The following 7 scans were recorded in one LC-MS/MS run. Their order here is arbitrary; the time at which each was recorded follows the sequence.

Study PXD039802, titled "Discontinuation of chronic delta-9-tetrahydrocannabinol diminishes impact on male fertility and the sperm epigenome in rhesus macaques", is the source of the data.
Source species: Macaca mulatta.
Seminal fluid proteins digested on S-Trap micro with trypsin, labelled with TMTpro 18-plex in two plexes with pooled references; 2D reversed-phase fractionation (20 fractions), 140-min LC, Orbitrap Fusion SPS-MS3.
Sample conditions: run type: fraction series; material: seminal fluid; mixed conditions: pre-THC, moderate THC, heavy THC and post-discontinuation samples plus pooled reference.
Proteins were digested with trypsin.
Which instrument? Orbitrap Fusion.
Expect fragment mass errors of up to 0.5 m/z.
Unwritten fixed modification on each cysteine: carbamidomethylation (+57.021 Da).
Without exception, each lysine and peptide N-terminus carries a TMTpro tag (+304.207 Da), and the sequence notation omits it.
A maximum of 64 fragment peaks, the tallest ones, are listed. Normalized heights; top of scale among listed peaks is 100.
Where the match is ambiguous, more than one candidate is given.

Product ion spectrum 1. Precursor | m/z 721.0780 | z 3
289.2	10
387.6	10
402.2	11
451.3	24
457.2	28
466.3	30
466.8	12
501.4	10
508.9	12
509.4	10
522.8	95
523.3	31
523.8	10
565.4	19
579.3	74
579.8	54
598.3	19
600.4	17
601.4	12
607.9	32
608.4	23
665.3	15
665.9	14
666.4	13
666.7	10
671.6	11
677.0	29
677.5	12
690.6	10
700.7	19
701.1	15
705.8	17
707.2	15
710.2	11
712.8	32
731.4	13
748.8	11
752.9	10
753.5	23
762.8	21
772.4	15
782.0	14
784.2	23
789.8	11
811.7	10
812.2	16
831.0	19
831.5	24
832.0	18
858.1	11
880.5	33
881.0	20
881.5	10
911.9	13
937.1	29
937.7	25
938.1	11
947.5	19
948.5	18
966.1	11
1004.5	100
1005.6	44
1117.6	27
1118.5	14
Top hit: LFHASALLGDTMVVLGGR 0.99
What each peak is: y3 = 289.2; y4 = 402.2; b6(2+) = 466.3; y5 = 501.4; b7(2+) = 522.8; b2 = 565.4; b8(2+) = 579.3; y6 = 600.4; b9(2+) = 607.9; b10(2+) = 665.3; y7 = 731.4; b13(2+) = 831.0; b14(2+) = 880.5; b15(2+) = 937.1; y9 = 947.5; y10 = 1004.5; y10+i = 1005.6; y11 = 1117.6; y11+i = 1118.5
Recorded at 108.1 min

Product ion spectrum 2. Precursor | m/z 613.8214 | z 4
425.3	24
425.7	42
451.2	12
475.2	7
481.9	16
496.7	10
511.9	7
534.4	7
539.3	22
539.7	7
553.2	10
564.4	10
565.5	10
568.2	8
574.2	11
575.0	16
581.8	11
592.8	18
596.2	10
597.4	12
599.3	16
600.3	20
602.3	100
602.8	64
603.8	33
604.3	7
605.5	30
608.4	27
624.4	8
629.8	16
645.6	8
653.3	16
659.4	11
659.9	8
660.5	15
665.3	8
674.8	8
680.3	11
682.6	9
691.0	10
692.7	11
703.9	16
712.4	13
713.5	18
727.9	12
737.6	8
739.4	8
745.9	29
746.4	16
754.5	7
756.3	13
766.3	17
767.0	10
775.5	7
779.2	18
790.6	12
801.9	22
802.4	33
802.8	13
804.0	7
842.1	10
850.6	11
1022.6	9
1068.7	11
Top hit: IFFHLNAVALGDGGHYTCR 0.99
What each peak is: b4(2+) = 425.3; b5(2+) = 481.9; y9(2+) = 511.9; y10(2+) = 568.2; y4 = 599.3; y11(2+) = 604.3; y12(2+) = 653.3; b9(2+) = 659.4; b3 = 712.4; y14(2+) = 745.9; y6-H2O = 775.5; b12(2+) = 801.9
Recorded at 83.8 min

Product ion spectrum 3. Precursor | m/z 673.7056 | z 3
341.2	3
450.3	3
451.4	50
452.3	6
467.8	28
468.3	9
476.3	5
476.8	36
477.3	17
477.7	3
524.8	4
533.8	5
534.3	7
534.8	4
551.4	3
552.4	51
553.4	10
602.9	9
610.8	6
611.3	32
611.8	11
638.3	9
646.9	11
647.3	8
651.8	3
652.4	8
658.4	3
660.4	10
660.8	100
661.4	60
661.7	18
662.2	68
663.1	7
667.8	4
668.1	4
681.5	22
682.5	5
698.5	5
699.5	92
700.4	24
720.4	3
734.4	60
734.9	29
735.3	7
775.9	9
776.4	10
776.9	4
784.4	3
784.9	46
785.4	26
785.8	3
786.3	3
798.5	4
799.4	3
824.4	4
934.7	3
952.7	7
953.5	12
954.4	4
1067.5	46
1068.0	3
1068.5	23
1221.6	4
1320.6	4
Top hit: FWWENPGVFTK 0.99
What each peak is: y1 = 451.4; b1 = 452.3; y6-H2O(2+) = 467.8; y6(2+) = 476.8; y7-H2O(2+) = 524.8; y7(2+) = 533.8; y2 = 552.4; y2+i = 553.4; b7(2+) = 611.3; b2 = 638.3; b8-H2O(2+) = 651.8; b8(2+) = 660.8; y3-H2O = 681.5; y3 = 699.5; y3+i = 700.4; b9(2+) = 734.4; y10(2+) = 784.4; y4 = 798.5; b3 = 824.4; y6 = 952.7; b4 = 953.5; b4+i = 954.4; b5 = 1067.5; b7 = 1221.6; b8 = 1320.6
Recorded at 109.3 min

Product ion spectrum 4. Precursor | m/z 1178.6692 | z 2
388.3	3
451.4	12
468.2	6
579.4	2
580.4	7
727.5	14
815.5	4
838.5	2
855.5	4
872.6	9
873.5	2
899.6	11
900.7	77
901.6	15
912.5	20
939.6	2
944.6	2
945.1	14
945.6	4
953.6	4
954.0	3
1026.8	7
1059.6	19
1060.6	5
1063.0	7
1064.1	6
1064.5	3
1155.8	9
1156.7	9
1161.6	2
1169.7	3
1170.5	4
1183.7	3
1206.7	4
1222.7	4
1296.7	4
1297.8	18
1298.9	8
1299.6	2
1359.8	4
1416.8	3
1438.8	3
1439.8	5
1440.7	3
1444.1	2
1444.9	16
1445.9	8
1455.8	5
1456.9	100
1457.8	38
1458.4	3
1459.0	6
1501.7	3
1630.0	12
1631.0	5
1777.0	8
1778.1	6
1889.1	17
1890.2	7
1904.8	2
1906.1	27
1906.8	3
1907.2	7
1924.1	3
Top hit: YKPWNFGQFEK 0.99
What each peak is: y1 = 451.4; b1 = 468.2; y2 = 580.4; y3 = 727.5; b8(2+) = 815.5; y4-NH3 = 838.5; y4 = 855.5; a2 = 872.6; b2 = 900.7; b2+i = 901.6; y5 = 912.5; y10(2+) = 945.1; b10(2+) = 953.6; y6 = 1059.6; y6+i = 1060.6; a4 = 1155.8; p-H2O(2+) = 1169.7; b4 = 1183.7; b5 = 1297.8; b5+i = 1298.9; y8 = 1359.8; a6 = 1416.8; y9-H2O = 1438.8; y9-NH3 = 1439.8; y9-NH3+i = 1440.7; b6 = 1444.9; b6+i = 1445.9; y9 = 1456.9; y9+i = 1457.8; b8 = 1630.0; b8+i = 1631.0; b9 = 1777.0; b9+i = 1778.1; y10 = 1889.1; y10+i = 1890.2; b10 = 1906.1
Recorded at 84.4 min

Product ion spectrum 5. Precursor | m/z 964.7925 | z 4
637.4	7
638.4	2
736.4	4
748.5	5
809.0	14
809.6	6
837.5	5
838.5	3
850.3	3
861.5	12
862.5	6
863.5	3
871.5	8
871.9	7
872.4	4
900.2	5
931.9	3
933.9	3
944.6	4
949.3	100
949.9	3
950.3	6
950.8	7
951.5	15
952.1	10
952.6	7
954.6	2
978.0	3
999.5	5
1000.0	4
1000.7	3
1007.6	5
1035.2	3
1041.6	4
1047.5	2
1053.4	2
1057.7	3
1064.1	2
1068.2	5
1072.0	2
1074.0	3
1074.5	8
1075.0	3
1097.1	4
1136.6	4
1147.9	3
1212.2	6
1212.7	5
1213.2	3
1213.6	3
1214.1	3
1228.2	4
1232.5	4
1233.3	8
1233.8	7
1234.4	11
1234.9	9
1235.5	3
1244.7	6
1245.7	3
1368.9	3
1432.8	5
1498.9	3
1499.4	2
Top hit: IACVLPVLM[+15.9949]DGIQSHPQKPFYTVGEK 0.99
What each peak is: y3 = 637.4; y3+i = 638.4; y4 = 736.4; b4 = 748.5; y16(3+) = 809.0; y5 = 837.5; y5+i = 838.5; b5 = 861.5; b5+i = 862.5; y11(2+) = 951.5; b7 = 1057.7; y16(2+) = 1212.7; y8 = 1244.7; y8+i = 1245.7; b10 = 1432.8
Recorded at 98.9 min

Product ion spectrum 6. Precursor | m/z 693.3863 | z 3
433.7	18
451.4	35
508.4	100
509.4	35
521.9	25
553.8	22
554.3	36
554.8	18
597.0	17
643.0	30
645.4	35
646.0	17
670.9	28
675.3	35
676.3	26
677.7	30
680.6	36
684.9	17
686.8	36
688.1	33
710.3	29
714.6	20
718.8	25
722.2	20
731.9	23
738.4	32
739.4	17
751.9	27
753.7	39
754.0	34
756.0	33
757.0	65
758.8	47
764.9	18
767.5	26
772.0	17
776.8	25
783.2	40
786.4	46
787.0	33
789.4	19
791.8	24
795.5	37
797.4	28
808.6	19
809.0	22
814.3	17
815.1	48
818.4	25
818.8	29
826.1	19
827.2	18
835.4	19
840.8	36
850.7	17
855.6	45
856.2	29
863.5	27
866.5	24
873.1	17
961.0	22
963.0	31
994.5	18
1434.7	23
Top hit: EWFVQLYYHGK 0.99
What each peak is: y1 = 451.4; y2 = 508.4; y2+i = 509.4; b6(2+) = 554.3; y3 = 645.4; b3 = 767.5; b9(2+) = 786.4; y4 = 808.6; b4 = 866.5; b5 = 994.5
Recorded at 93.2 min

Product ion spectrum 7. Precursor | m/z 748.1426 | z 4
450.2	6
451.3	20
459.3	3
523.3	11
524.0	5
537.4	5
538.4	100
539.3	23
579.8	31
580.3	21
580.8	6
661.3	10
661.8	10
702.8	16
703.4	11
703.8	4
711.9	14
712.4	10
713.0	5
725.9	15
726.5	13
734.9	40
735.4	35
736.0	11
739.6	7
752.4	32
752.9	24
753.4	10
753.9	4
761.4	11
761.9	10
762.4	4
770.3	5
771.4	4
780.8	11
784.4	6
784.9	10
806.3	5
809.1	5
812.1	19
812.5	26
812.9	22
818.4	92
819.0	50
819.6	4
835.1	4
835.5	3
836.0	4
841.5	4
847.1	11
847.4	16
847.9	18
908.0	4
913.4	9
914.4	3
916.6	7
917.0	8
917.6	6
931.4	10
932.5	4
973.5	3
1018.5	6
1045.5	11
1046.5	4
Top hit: AFCSFQIYTVPWQGTM[+15.9949]TLSK 0.99
What each peak is: y1 = 451.3; b2 = 523.3; y2 = 538.4; y2+i = 539.3; b7(2+) = 579.8; y10-H2O(2+) = 725.9; y10(2+) = 734.9; y4 = 752.4; b10(2+) = 761.4; b4 = 770.3; y11(2+) = 784.4; y12(2+) = 835.1; y13(2+) = 916.6; b6 = 1045.5; b6+i = 1046.5
Recorded at 111.1 min